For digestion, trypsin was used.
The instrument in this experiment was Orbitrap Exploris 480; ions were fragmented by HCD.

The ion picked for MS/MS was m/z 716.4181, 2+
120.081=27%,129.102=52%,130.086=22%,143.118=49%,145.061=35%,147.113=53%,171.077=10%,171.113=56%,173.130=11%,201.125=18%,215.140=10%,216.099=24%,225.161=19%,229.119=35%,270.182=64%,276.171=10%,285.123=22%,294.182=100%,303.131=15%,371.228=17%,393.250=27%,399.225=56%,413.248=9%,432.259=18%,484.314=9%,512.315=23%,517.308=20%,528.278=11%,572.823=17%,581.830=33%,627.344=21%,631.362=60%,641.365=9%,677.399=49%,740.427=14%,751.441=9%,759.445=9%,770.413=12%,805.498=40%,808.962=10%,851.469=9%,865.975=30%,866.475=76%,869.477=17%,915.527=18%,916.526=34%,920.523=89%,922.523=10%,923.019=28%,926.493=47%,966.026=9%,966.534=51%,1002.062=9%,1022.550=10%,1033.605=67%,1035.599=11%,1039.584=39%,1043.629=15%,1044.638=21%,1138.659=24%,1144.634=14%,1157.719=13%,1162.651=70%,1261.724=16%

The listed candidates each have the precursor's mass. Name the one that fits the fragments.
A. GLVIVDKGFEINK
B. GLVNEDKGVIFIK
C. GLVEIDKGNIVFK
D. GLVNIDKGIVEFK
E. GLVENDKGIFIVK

Candidate C: GLVEIDKGNIVFK. Ion types: b and y; matched: 7 for A, 7 for B, 20 for C, 11 for D and 11 for E.

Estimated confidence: almost certain
Matched peaks: 120.081: Imm-F, 129.102: y(1)-H2O, 130.086: y(1)-NH3, 143.118: a(2), 147.113: y(1), 171.113: b(2), 201.125: VE-CO internal, 229.119: VE internal, 270.182: b(3), 276.171: y(2)-H2O, 294.182: y(2), 371.228: a(4), 393.250: y(3), 399.225: b(4), 484.314: a(5), 512.315: b(5), 517.308: y(9) 2+, 572.823: y(10)-H2O 2+, 581.830: y(10) 2+, 627.344: b(6), 631.362: y(11) 2+, 677.399: y(6), 805.498: y(7), 920.523: y(8), 926.493: b(9), 1022.550: b(10)-NH3, 1033.605: y(9), 1039.584: b(10), 1138.659: b(11), 1144.634: y(10)-H2O, 1162.651: y(10), 1261.724: y(11)
Probably mixed in: SGASIDDTELIKGVLVDKER [z=3] - 145.061: b(2), 216.099: b(3), 303.131: b(4), 432.259: y(3), 915.527: y(8), 1043.629: y(9)